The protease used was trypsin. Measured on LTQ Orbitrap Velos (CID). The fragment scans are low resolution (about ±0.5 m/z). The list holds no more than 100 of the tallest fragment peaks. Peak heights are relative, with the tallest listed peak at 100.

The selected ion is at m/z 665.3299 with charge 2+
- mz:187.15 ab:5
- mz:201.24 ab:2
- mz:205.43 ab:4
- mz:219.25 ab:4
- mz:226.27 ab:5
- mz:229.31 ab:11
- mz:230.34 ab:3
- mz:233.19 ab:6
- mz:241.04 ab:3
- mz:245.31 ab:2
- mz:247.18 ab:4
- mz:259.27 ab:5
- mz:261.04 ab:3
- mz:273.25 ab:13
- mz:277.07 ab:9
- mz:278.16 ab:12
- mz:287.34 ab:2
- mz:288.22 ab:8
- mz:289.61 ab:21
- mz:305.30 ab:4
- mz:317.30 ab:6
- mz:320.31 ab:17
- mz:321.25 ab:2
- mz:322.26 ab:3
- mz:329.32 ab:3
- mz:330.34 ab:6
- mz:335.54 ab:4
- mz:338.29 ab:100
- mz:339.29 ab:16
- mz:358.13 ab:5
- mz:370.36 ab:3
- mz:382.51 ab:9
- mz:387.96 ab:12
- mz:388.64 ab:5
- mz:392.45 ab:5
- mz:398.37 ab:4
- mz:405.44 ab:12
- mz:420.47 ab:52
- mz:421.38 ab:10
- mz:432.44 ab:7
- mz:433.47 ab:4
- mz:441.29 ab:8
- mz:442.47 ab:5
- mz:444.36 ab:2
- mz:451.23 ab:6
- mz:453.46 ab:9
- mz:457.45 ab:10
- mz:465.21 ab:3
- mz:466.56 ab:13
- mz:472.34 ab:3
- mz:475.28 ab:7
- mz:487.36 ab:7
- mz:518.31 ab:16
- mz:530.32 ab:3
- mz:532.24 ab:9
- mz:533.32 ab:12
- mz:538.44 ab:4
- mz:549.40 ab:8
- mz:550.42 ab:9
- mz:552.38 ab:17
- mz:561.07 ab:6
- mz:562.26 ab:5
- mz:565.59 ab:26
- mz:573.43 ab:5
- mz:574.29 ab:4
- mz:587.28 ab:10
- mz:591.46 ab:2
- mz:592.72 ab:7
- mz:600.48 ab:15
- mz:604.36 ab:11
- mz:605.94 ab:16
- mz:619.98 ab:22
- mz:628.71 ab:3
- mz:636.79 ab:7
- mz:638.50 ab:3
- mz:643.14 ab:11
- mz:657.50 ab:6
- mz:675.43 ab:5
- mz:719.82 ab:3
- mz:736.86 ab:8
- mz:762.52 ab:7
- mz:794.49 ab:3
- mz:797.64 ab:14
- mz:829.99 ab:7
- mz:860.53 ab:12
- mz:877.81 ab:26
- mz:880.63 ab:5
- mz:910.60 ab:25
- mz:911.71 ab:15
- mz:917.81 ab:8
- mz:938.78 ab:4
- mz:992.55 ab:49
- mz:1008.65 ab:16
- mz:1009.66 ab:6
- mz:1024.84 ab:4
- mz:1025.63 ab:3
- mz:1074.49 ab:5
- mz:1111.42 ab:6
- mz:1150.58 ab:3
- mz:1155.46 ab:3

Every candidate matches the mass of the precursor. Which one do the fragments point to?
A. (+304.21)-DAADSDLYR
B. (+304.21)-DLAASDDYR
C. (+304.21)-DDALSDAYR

B ((+304.21)-DLAASDDYR).

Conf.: 99%
Explained peaks: 338.29 (y2+) | 453.46 (y3+) | 797.64 (y7+) | 910.60 (y8+) | 420.47 (b1+) | 533.32 (b2+) | 604.36 (b3+) | 675.43 (b4+) | 762.52 (b5+) | 877.81 (b6+) | 992.55 (b7+) | 320.31 (y2-H2O+) | 550.42 (y4-H2O+) | 657.50 (b4-H2O+) | 392.45 (a1+) | 421.38 (b1+ 13C) | 911.71 (y8+ 13C)